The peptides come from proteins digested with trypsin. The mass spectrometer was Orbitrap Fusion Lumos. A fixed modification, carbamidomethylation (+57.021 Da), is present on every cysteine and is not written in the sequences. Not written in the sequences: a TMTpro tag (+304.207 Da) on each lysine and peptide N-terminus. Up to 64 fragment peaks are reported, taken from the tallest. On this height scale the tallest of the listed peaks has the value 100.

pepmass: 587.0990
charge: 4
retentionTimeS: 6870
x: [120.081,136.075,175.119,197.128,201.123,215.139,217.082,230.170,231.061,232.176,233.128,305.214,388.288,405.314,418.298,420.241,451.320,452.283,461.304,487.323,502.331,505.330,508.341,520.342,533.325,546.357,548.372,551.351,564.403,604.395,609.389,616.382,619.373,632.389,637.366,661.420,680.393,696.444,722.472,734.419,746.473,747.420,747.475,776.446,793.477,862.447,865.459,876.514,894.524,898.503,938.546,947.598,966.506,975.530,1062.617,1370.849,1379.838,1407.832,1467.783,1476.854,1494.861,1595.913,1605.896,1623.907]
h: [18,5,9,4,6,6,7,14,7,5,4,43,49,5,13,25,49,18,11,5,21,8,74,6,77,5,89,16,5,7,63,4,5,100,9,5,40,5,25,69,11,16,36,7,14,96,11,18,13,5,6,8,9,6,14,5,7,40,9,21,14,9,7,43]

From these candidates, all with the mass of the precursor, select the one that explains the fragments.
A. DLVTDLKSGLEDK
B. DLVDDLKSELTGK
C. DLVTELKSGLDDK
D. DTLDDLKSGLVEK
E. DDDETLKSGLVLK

It is B, DLVDDLKSELTGK. Counting the matched b and y ions gives 4 for A, 15 for B, 4 for C, 2 for D and 3 for E.

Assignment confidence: 0.99
Ions assigned:
- 197.13: int LT-H2O
- 215.14: int LT
- 217.08: int SE
- 231.06: int DD
- 305.21: intact tag
- 420.24: b(1)
- 451.32: y(1)
- 502.33: int KS-H2O
- 505.33: a(2)
- 508.34: y(2)
- 520.34: int KS
- 533.33: b(2)
- 604.40: a(3)
- 609.39: y(3)
- 632.39: b(3)
- 661.42: int DLK
- 722.47: y(4)
- 747.42: b(4)
- 776.45: int DDLK
- 862.45: b(5)
- 938.55: y(6)
- 975.53: b(6)
- 1370.85: y(7)
- 1379.84: a(7)
- 1407.83: b(7)
- 1476.85: b(8)-H2O
- 1494.86: b(8)
- 1595.91: a(9)
- 1605.90: b(9)-H2O
- 1623.91: b(9)